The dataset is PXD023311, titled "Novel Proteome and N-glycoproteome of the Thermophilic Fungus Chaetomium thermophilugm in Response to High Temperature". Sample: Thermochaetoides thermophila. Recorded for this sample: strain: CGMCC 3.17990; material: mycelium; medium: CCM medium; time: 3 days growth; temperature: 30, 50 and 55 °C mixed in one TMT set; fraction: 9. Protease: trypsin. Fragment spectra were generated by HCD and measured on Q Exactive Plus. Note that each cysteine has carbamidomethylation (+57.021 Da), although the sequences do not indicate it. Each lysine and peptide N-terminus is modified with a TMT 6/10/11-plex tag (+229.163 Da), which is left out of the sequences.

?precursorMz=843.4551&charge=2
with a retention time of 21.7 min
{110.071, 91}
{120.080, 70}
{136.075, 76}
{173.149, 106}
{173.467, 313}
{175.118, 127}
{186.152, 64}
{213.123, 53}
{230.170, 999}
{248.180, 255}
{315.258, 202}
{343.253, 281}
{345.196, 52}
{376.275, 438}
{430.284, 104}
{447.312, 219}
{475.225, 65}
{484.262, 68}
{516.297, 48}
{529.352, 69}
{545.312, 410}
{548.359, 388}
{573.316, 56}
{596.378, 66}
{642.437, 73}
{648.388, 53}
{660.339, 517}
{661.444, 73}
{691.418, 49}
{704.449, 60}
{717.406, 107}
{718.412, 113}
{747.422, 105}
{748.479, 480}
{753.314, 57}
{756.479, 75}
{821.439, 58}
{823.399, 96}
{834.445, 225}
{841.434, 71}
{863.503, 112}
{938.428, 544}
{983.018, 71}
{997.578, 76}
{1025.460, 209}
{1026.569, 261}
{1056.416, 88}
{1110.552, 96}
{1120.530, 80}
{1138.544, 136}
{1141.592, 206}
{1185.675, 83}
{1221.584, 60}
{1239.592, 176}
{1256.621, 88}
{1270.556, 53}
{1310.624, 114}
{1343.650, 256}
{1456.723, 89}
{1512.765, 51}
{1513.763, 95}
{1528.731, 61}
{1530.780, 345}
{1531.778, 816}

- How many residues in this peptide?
  Peptide length = 11 residues.

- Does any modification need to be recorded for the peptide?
  Nope.

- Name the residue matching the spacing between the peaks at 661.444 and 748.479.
  Gap: 87.035 | Match: serine (S) | Residue mass: 87.032

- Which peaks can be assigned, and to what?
  230.17 -> whole tag | 938.43 -> b6 | 660.34 -> b4 | 748.48 -> y5 | 376.28 -> y1 | 545.31 -> b3 | 548.36 -> y3 | 343.25 -> b1 | 1026.57 -> y7 | 1343.65 -> y10 | 834.45 -> parent-H2O^2 | 447.31 -> y2 | 1025.46 -> b7 | 1141.59 -> y8 | 315.26 -> a1 | 1239.59 -> b9 | 1138.54 -> b8 | 1310.62 -> b10 | 863.50 -> y6 | 430.28 -> b2 | 1110.55 -> a8 | 823.40 -> b5 | 1256.62 -> y9 | 1120.53 -> b8-H2O | 136.08 -> imm Y | 661.44 -> y4 | 1221.58 -> b9-H2O

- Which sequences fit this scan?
  LSDDYDSITAK
Assignment confidence: 0.99
Not ruled out: nothing close